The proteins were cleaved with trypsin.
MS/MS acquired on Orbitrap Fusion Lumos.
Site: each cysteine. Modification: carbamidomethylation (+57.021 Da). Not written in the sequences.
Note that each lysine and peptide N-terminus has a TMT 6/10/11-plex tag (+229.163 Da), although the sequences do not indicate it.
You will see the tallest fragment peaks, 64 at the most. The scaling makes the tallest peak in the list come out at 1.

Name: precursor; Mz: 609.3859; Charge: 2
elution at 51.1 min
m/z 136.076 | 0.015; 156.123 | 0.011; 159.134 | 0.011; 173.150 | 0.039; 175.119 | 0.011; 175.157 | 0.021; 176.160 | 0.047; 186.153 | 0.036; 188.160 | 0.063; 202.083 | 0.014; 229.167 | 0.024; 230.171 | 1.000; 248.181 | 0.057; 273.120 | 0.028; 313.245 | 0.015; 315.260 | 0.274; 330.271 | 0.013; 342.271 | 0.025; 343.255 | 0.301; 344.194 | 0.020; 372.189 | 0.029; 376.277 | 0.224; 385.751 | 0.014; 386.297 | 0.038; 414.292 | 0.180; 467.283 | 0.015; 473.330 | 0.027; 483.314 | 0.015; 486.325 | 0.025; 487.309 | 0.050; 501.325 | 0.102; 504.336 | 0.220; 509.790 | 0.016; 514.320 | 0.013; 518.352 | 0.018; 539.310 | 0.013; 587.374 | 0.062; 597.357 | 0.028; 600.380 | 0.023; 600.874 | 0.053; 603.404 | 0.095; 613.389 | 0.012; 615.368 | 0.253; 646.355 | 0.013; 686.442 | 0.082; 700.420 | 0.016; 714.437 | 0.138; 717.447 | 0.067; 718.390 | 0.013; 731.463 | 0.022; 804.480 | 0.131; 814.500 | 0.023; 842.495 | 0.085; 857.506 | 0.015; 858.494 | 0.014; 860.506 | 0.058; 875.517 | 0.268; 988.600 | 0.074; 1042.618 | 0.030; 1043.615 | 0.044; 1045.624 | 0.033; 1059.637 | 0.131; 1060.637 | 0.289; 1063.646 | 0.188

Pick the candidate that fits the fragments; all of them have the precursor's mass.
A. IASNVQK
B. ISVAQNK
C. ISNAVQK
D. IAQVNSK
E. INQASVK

Answer A: IASNVQK. Counting the matched b and y ions gives 12 for A, 5 for B, 8 for C, 6 for D and 4 for E.

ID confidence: firm
Labelled peaks: 376.277 is y(1), 504.336 is y(2), 603.404 is y(3), 717.447 is y(4), 804.480 is y(5), 875.517 is y(6), 343.255 is b(1), 414.292 is b(2), 501.325 is b(3), 615.368 is b(4), 714.437 is b(5), 842.495 is b(6), 486.325 is y(2)-H2O, 487.309 is y(2)-NH3, 700.420 is y(4)-NH3, 857.506 is y(6)-H2O, 858.494 is y(6)-NH3, 483.314 is b(3)-H2O, 597.357 is b(4)-H2O, 315.260 is a(1), 386.297 is a(2), 473.330 is a(3), 587.374 is a(4), 686.442 is a(5), 814.500 is a(6), 600.380 is p-H2O^2+, 600.874 is p-NH3^2+, 202.083 is int. SN, 273.120 is int. ASN, 372.189 is int. ASNV, 230.171 is cleaved tag